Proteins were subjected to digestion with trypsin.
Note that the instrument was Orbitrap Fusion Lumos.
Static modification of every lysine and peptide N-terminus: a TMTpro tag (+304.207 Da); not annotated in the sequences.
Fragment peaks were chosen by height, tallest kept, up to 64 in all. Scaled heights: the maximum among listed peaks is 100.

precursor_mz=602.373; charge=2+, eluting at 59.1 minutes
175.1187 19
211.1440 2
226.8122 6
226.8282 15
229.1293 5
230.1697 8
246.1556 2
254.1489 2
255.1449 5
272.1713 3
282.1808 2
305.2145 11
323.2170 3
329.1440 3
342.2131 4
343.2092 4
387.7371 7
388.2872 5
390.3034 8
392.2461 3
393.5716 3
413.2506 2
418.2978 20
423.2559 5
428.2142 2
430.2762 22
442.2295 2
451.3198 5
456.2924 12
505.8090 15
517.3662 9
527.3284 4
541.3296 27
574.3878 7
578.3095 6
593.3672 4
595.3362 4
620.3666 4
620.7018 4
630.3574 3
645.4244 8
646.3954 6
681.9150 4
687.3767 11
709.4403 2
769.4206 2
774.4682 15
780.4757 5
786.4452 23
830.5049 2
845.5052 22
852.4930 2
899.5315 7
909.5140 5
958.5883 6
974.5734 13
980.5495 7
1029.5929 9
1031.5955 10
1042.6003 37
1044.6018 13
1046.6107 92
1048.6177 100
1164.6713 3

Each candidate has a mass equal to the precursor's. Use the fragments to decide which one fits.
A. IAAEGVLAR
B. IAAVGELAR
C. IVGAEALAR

Answer: C
b and y ions with a match: 6 for A, 6 for B and 13 for C.

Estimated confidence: 99%
Identified fragments:
m/z 175.12: y1 +R
m/z 246.16: y2 +A
m/z 430.28: y4 +AL
m/z 630.36: y6 +AE
m/z 687.38: y7 +G
m/z 786.45: y8 +V
m/z 418.30: b1 +I
m/z 517.37: b2 +V
m/z 574.39: b3 +G
m/z 645.42: b4 +A
m/z 774.47: b5 +E
m/z 845.51: b6 +A
m/z 958.59: b7 +L
m/z 229.13: y2-17
m/z 342.21: y3-17
m/z 413.25: y4-17
m/z 769.42: y8-17
m/z 390.30: a1
m/z 593.37: precursor-18^2
m/z 329.14: GAEA internal
m/z 305.21: cleaved tag